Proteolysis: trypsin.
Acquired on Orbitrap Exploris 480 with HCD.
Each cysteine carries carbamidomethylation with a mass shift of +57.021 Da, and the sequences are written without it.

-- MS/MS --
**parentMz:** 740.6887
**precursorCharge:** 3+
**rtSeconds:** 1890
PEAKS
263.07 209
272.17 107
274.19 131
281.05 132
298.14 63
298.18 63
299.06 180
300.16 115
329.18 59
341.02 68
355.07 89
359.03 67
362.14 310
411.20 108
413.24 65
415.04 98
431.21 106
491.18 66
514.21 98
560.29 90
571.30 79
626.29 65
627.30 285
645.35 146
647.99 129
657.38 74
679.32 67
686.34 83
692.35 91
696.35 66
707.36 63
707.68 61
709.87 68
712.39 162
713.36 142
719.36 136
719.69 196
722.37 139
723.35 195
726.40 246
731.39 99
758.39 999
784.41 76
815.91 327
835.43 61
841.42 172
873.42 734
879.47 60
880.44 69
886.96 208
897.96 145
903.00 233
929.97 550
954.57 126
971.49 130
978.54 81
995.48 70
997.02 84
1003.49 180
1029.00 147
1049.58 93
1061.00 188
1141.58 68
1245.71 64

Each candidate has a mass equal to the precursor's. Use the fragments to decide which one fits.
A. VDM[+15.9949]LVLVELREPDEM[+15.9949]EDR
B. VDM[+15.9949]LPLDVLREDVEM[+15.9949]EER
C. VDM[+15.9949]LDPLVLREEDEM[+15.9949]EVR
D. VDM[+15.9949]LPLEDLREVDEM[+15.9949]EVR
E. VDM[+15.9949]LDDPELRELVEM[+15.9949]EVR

The answer is E.

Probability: 99%
Peak assignments: 274.19 [y2 +VR], 679.32 [y5 +EM[+15.9949]E], 645.35 [y10 2+], 709.87 [y11 2+ +E], 758.39 [y12 2+ +P], 815.91 [y13 2+ +D], 873.42 [y14 2+ +D], 929.97 [y15 2+ +L], 1003.49 [y16 2+ +M[+15.9949]], 1061.00 [y17 2+ +D], 362.14 [b3 +VDM[+15.9949]], 726.40 [y12-CH4SO 2+], 841.42 [y14-CH4SO 2+], 897.96 [y15-CH4SO 2+], 971.49 [y16-CH4SO 2+], 1029.00 [y17-CH4SO 2+], 298.14 [b3-CH4SO], 491.18 [internal-DM[+15.9949]LD]